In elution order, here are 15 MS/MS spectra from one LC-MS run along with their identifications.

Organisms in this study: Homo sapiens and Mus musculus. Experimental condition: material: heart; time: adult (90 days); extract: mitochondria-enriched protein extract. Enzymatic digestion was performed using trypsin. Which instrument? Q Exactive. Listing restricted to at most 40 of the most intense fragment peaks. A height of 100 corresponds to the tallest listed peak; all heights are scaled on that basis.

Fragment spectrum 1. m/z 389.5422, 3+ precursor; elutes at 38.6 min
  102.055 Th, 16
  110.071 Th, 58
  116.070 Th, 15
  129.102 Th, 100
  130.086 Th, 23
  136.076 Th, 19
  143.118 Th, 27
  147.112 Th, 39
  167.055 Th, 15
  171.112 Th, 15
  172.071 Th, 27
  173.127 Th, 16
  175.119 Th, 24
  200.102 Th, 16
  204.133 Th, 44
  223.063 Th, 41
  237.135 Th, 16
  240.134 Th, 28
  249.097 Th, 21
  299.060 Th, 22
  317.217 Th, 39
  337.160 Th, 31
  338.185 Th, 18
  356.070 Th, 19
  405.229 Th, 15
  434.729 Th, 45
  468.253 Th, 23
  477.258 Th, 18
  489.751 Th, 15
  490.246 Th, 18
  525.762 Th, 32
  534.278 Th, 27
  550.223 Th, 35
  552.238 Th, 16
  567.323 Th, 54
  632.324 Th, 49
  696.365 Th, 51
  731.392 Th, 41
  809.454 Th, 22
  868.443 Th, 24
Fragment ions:
immonium E	102.055
immonium Y	136.076
y1	175.119
y2	338.185
y6++	405.229
y8-H2O++	468.253
y8++	477.258
y9-NH3++	525.762
y9++	534.278
y4	567.323
y5	696.365
y6	809.454
Proposed peptide: VNGSLETKYR, 0.99
Mods: none; Precursor error: -3.7 ppm; Share of listed intensity explained: 27%; Protein: Non-selective voltage-gated ion channel VDAC1 (Vdac1, Q60932)

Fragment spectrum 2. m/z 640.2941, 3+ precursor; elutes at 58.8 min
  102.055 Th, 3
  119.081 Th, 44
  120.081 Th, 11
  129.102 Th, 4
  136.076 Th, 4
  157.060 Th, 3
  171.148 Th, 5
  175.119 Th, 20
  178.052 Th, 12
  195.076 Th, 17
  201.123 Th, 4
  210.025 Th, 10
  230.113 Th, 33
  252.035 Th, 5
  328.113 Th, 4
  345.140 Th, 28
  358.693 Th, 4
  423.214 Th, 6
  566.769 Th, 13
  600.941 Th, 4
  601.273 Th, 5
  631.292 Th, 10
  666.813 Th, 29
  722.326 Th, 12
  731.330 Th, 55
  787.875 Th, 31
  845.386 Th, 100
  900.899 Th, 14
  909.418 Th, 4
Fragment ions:
immonium E	102.055
y1	175.119
b2	230.113
b3-NH3	328.113
b3	345.140
y5++	358.693
y6++	423.214
y9++	566.769
y10++	631.292
y11++	666.813
y12-H2O++	722.326
y12++	731.330
y13++	787.875
y14++	845.386
y15-NH3++	900.899
y15++	909.418
Proposed peptide: TQDIEAEASEERQQER, 0.99
Mods: none; Precursor error: -3.1 ppm; Share of listed intensity explained: 74%; Protein: Isoform 2 of Sarcalumenin (Srl, Q7TQ48-1)

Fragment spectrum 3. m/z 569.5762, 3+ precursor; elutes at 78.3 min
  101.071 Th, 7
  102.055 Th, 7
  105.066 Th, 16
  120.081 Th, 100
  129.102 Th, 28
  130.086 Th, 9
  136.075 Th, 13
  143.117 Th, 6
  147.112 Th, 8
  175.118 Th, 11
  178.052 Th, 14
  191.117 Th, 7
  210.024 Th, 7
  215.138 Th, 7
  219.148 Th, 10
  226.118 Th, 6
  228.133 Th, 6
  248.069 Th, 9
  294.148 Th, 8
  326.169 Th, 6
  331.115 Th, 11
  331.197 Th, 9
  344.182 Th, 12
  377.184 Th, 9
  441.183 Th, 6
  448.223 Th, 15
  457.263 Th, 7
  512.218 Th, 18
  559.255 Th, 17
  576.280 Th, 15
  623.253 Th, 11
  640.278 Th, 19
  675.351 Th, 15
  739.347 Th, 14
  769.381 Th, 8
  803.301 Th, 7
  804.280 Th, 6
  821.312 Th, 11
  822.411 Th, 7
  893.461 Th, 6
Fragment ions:
immonium Q	101.071
immonium E	102.055
immonium F	120.081
y1-H2O	129.102
y1-NH3	130.086
y1	147.112
int(VQ)	228.133
b2	248.069
y2	294.148
y3-CH4SO	377.184
y3	441.183
y4-CH4SO	448.223
y4	512.218
y5-CH4SO	576.280
y5-NH3	623.253
y5	640.278
y6-CH4SO	675.351
y6	739.347
b8-H2O	803.301
b8-NH3	804.280
b8	821.312
y7-CH4SO	822.411
Proposed peptide: SC[Carbamidomethyl]TNESAAFVQAM[Oxidation]M[Oxidation]K, 0.99
Mods: carbamidomethylation on C2, oxidation on M13 and oxidation on M14; Precursor error: -2.5 ppm; Share of listed intensity explained: 66%; Protein: Carnitine O-palmitoyltransferase 1, muscle isoform (Cpt1b, Q924X2)

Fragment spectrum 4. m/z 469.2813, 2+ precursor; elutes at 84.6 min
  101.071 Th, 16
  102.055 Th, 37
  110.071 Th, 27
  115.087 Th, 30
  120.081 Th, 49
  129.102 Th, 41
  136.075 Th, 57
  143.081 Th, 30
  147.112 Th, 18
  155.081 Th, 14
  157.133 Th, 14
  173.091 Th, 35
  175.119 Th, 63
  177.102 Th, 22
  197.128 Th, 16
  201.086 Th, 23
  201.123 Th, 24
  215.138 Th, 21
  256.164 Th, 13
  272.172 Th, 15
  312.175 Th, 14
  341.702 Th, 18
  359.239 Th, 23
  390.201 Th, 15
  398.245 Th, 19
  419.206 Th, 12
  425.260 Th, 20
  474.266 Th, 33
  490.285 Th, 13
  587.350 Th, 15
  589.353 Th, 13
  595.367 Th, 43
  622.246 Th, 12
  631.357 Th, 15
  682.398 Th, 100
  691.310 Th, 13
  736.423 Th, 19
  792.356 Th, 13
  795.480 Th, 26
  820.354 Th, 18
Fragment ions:
immonium H	110.071
a2	115.087
b2	143.081
y1	175.119
b3	256.164
y2	312.175
y6++	341.702
y7++	398.245
y3	425.260
y5	595.367
y6	682.398
y7	795.480
Proposed peptide: AALSGLLHR, 0.99
Mods: none; Precursor error: -2.6 ppm; Share of listed intensity explained: 39%; Protein: Trifunctional enzyme subunit beta, mitochondrial (Hadhb, Q99JY0)

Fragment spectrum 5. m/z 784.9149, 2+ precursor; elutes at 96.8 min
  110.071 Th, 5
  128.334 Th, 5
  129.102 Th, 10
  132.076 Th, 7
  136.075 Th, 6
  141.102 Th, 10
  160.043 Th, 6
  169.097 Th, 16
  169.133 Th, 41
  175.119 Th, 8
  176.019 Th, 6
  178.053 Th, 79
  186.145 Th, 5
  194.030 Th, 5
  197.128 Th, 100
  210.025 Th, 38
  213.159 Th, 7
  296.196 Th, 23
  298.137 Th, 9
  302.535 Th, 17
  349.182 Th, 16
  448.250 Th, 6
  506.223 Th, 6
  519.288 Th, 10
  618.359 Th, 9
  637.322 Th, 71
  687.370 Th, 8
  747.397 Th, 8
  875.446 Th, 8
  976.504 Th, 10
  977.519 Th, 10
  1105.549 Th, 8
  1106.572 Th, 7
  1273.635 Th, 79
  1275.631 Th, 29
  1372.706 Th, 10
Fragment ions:
int(PA-CO)	141.102
int(PA)	169.097
a2	169.133
y1	175.119
b2	197.128
b3	296.196
int(PAE)	298.137
y3	349.182
y4	448.250
y5	519.288
y6	618.359
y12++	637.322
y7	747.397
y9	976.504
y10	1105.549
y12	1273.635
y13	1372.706
Proposed peptide: VPVPAETQEVAVSSR, 0.99
Mods: none; Precursor error: -3.4 ppm; Share of listed intensity explained: 62%; Protein: Nascent polypeptide-associated complex subunit alpha, muscle-specific form (Naca, P70670)

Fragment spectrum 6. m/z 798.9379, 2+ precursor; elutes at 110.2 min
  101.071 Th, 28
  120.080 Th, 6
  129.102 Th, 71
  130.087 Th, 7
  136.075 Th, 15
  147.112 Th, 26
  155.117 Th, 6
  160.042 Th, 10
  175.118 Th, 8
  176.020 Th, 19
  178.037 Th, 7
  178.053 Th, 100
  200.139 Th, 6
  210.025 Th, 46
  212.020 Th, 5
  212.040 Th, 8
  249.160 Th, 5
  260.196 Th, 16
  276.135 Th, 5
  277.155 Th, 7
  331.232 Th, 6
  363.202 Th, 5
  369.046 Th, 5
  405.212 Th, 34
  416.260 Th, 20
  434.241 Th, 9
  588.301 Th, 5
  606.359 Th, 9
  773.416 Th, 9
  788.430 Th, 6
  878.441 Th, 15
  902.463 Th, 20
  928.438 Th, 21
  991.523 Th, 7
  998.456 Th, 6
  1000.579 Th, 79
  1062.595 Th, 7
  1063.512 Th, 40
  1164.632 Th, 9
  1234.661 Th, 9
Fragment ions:
immonium Q	101.071
immonium F	120.080
y1-H2O	129.102
y1-NH3	130.087
immonium Y	136.075
y1	147.112
b2	200.139
y2	260.196
y3	331.232
b3	363.202
b4	434.241
y5	606.359
b8	878.441
b9	991.523
y9	1062.595
y11	1234.661
Proposed peptide: KAYATSQQIFQAIK, 0.99
Mods: none; Precursor error: -3.7 ppm; Share of listed intensity explained: 34%; Protein: MICOS complex subunit Mic27 (Apool, Q78IK4)

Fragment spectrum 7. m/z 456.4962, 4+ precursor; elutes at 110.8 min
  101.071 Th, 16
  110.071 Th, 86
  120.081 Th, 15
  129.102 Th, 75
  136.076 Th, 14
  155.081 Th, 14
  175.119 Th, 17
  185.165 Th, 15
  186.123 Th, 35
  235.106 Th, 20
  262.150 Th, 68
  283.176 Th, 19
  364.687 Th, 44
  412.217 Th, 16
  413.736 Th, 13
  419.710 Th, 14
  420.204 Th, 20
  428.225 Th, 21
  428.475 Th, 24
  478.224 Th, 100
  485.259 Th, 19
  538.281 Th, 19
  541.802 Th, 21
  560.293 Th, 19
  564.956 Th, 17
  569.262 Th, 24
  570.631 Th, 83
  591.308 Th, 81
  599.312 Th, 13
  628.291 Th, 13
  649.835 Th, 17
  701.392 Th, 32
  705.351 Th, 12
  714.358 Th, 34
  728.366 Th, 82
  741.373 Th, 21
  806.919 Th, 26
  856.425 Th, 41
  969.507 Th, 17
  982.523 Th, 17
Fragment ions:
immonium Q	101.071
immonium H	110.071
int(PG)	155.081
y1	175.119
int(GK)	186.123
y2	262.150
int(PGK)	283.176
y6++	364.687
int(PGKE)	412.217
y7-H2O++	419.710
y7-NH3++	420.204
y15++++	428.225
y15++++ isotope	428.475
y4	478.224
y8++	485.259
y14+++	538.281
y9++	541.802
y15+++	570.631
y5	591.308
y10++	599.312
int(PGKETD)	628.291
y11++	649.835
y12-H2O++	705.351
y12++	714.358
y6	728.366
b7	741.373
y14++	806.919
y7	856.425
y8	969.507
Proposed peptide: IPGKETDLLQHLSESR, 0.99
Mods: none; Precursor error: -1.5 ppm; Share of listed intensity explained: 79%; Protein: Carnitine O-palmitoyltransferase 1, muscle isoform (Cpt1b, Q924X2)

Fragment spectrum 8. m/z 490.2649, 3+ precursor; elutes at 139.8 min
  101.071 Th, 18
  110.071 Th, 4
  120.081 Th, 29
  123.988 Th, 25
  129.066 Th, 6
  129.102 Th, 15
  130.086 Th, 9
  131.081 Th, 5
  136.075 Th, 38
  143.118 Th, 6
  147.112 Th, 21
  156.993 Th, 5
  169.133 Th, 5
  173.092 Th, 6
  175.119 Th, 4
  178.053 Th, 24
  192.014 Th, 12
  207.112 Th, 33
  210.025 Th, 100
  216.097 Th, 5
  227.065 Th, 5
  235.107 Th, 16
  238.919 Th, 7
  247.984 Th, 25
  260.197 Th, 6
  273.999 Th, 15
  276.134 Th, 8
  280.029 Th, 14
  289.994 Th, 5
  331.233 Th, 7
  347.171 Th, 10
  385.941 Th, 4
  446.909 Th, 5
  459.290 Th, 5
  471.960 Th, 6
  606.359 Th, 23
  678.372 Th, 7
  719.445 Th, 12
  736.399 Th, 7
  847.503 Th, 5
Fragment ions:
immonium Q	101.071
immonium F	120.081
y1-H2O	129.102
y1-NH3	130.086
immonium Y	136.075
y1	147.112
a2	207.112
b2	235.107
y2	260.197
y3	331.233
int(FQA)	347.171
y4	459.290
y5	606.359
y6	719.445
y7	847.503
Proposed peptide: AYATSQQIFQAIK, 0.99
Mods: none; Precursor error: +0.5 ppm; Share of listed intensity explained: 44%; Protein: MICOS complex subunit Mic27 (Apool, Q78IK4)

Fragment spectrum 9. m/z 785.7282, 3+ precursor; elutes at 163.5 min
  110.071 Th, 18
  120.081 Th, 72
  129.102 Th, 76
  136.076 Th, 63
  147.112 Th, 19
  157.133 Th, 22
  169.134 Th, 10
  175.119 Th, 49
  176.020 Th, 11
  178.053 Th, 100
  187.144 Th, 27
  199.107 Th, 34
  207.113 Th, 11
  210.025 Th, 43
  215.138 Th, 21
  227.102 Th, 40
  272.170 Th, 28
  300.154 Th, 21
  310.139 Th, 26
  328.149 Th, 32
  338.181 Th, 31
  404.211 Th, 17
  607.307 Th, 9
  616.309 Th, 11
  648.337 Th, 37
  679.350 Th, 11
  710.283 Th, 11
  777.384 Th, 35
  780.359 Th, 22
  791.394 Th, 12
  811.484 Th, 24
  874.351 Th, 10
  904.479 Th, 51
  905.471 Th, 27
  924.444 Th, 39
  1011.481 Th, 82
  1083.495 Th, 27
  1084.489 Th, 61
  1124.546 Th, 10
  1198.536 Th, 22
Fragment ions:
immonium F	120.081
y1-H2O	129.102
y1	147.112
int(LDA)	300.154
int(PET-H2O)	310.139
int(PET)	328.149
y4	404.211
b10-H2O++	607.307
b10++	616.309
y6	648.337
y7	777.384
b6	791.394
b7	904.479
y8	924.444
y9	1011.481
y10	1124.546
Proposed peptide: FKKEEEIPETISFEMLDAAK, 0.90
Mods: none; Precursor error: -3.7 ppm; Share of listed intensity explained: 43%; Protein: Protein FAM162A (Fam162a, Q9D6U8)

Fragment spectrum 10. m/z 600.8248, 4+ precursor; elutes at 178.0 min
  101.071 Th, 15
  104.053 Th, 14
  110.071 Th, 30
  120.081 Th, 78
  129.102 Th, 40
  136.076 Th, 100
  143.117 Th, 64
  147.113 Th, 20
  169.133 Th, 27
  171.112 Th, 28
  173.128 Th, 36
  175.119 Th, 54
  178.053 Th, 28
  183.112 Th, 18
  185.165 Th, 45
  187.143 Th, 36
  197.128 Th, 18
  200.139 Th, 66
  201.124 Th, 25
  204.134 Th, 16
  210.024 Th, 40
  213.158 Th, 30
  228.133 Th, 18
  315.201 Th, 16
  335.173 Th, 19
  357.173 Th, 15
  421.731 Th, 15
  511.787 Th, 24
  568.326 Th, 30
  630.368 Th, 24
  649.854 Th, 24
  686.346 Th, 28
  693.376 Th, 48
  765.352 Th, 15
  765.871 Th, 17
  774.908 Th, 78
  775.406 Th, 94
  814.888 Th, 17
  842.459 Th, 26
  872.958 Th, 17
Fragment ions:
immonium Q	101.071
immonium H	110.071
immonium Y	136.076
y1	175.119
b3	357.173
y8++	511.787
y9++	568.326
y10++	649.854
y11++	693.376
y12++	774.908
y12++ isotope	775.406
y14++	872.958
Proposed peptide: LQDLVSPVYSYLWTRPAVHR, 0.90
Mods: none; Precursor error: -2.0 ppm; Share of listed intensity explained: 39%; Protein: Nondiscriminating glutamyl-tRNA synthetase EARS2, mitochondrial (Ears2, Q9CXJ1)

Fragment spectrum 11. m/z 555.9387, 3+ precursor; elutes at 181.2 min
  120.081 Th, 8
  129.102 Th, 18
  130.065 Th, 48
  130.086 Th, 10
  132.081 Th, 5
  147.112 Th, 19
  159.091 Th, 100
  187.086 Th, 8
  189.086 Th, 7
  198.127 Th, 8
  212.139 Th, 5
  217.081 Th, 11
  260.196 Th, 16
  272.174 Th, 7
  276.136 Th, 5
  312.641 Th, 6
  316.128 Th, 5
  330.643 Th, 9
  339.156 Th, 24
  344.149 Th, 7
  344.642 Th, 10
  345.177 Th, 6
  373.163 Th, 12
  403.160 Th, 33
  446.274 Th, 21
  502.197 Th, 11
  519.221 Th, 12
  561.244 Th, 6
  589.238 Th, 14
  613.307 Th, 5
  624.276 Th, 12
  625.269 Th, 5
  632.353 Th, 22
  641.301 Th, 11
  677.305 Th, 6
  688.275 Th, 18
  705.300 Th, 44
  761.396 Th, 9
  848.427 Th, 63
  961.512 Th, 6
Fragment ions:
y1-H2O	129.102
y1-NH3	130.086
y1	147.112
immonium W	159.091
int(SE-CO)	189.086
b2-CH4SO	212.139
int(SE)	217.081
y2	260.196
b2	276.136
int(EW)	316.128
b5-H2O++	344.149
b5-NH3++	344.642
int(WW)	373.163
int(SEW)	403.160
y3	446.274
b4-NH3	502.197
b4	519.221
int(SEWW)	589.238
y4	632.353
b5-CH4SO	641.301
a5	677.305
b5-NH3	688.275
b5	705.300
y5	761.396
y6	848.427
y7	961.512
Proposed peptide: KM[Oxidation]ENWLSEWWLK, 0.99
Mods: oxidation on M2; Precursor error: -4.7 ppm; Share of listed intensity explained: 76%; Protein: Carnitine O-acetyltransferase (Crat, P47934)

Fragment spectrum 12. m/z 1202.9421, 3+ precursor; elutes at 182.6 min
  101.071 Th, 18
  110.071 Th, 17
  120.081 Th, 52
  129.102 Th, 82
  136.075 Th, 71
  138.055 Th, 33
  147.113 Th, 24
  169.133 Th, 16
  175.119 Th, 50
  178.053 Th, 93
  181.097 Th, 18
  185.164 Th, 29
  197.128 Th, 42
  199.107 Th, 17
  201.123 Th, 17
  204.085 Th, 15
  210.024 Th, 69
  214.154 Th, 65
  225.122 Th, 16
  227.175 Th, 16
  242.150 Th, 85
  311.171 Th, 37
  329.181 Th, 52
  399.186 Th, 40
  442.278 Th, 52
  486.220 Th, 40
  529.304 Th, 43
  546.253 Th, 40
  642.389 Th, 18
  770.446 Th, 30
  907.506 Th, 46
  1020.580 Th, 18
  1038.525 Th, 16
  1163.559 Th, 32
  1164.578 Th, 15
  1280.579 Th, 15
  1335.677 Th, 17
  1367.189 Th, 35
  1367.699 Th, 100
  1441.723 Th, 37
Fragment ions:
a1	101.071
immonium H	110.071
immonium F	120.081
int(PV-CO)	169.133
y1	175.119
int(PT-H2O)	181.097
int(PV)	197.128
int(PT)	199.107
int(LS)	201.123
a2	214.154
b2-NH3	225.122
b2	242.150
b3-H2O	311.171
b3	329.181
int(PTEA)	399.186
y4	442.278
y5	529.304
int(PTEAF)	546.253
y6	642.389
y7	770.446
y8	907.506
y9	1020.580
y26++	1367.189
y26++ isotope	1367.699
Proposed peptide: QLSPTEAFPVLVGDM[Oxidation]DNSGSLNAQVIHQLSPGLR, 0.90
Mods: oxidation on M15; Precursor error: -2.9 ppm; Share of listed intensity explained: 60%; Protein: Mitochondrial import receptor subunit TOM40 homolog (Tomm40, Q9QYA2)

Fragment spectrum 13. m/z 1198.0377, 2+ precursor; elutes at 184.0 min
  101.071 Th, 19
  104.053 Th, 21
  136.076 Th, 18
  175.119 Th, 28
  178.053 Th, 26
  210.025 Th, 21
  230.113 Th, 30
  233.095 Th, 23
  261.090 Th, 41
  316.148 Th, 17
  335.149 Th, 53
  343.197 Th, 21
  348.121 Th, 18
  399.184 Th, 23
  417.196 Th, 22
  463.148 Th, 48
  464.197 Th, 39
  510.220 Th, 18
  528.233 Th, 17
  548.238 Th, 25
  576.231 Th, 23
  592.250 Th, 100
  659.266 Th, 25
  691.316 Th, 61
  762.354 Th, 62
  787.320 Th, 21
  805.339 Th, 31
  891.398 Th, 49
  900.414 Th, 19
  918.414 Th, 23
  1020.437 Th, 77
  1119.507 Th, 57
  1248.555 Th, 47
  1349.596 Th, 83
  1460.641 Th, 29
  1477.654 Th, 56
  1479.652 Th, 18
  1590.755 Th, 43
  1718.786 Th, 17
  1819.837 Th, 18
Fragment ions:
immonium Q	101.071
immonium M	104.053
y1	175.119
int(TQ)	230.113
a2	233.095
b2	261.090
int(SDL)	316.148
y2	335.149
int(LTQ)	343.197
b3	348.121
int(SDLT)	417.196
b4	463.148
a5	548.238
b5	576.231
y4	592.250
b6-H2O	659.266
y5	691.316
y6	762.354
b7-H2O	787.320
b7	805.339
y7	891.398
b8-H2O	900.414
b8	918.414
y8	1020.437
y9	1119.507
y10	1248.555
y11	1349.596
y12	1477.654
y14	1718.786
y15	1819.837
Proposed peptide: MESDLTQLQTEVEEAVQEC[Carbamidomethyl]R, 0.99
Mods: carbamidomethylation on C19; Precursor error: -2.9 ppm; Share of listed intensity explained: 82%; Protein: Myosin-6 (Myh6, Q02566)

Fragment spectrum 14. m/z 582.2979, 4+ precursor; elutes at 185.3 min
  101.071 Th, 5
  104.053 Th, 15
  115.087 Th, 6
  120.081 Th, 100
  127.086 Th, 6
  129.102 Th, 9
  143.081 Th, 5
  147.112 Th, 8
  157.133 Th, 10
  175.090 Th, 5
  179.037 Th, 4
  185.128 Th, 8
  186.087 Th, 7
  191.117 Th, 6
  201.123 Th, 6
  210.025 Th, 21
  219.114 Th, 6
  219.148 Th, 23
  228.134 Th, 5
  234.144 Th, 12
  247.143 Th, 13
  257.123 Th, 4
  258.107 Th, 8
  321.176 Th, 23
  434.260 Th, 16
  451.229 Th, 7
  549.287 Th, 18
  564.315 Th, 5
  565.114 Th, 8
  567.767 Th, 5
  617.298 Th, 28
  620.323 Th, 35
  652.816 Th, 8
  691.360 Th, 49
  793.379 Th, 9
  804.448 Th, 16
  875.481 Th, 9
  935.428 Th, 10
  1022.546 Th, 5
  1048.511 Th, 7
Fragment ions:
immonium Q	101.071
immonium M	104.053
int(AA-CO)	115.087
immonium F	120.081
y1-H2O	129.102
int(AA)	143.081
y1	147.112
int(AL-CO)	157.133
int(AL)	185.128
int(NA)	186.087
int(AF-CO)	191.117
int(IS)	201.123
int(AF)	219.114
a2	219.148
int(LN)	228.134
y2	234.144
b2	247.143
int(NAA)	257.123
int(AAD)	258.107
y3	321.176
y4	434.260
y5	549.287
b11++	617.298
y6	620.323
b12++	652.816
y7	691.360
y8	804.448
y9	875.481
b8	935.428
y10	1022.546
b9	1048.511
Proposed peptide: VFQDKDAMLNAAFALAADISSK, 0.99
Mods: none; Precursor error: -2.1 ppm; Share of listed intensity explained: 88%; Protein: Delta(3,5)-Delta(2,4)-dienoyl-CoA isomerase, mitochondrial (Ech1, O35459)

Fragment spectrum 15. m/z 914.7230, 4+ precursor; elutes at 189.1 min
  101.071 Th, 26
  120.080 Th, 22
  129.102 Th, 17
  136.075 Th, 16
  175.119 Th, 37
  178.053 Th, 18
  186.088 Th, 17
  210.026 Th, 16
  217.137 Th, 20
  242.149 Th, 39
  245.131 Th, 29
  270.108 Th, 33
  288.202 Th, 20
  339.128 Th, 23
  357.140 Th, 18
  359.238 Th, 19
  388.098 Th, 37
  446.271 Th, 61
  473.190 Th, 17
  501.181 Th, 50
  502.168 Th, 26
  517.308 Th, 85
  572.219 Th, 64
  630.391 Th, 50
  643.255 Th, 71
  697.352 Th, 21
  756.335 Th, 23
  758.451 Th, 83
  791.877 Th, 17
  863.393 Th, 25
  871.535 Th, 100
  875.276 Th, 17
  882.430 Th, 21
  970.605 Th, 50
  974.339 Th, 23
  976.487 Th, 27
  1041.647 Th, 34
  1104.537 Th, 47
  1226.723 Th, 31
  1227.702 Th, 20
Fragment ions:
immonium Q	101.071
immonium F	120.080
y1	175.119
int(NA)	186.088
a2	217.137
int(QL)	242.149
b2	245.131
int(PGD)	270.108
y2	288.202
int(PGDS)	357.140
y3	359.238
y4	446.271
y5	517.308
y6	630.391
y7	758.451
b7	863.393
y8	871.535
y9	970.605
b8	976.487
y10	1041.647
b9	1104.537
y12	1226.723
Proposed peptide: MLVDFEQLQPGDSVIQNASNSGVGQAVIQIASALR, 0.90
Mods: none; Precursor error: -1.3 ppm; Share of listed intensity explained: 64%; Protein: Enoyl-[acyl-carrier-protein] reductase, mitochondrial (Mecr, Q9DCS3)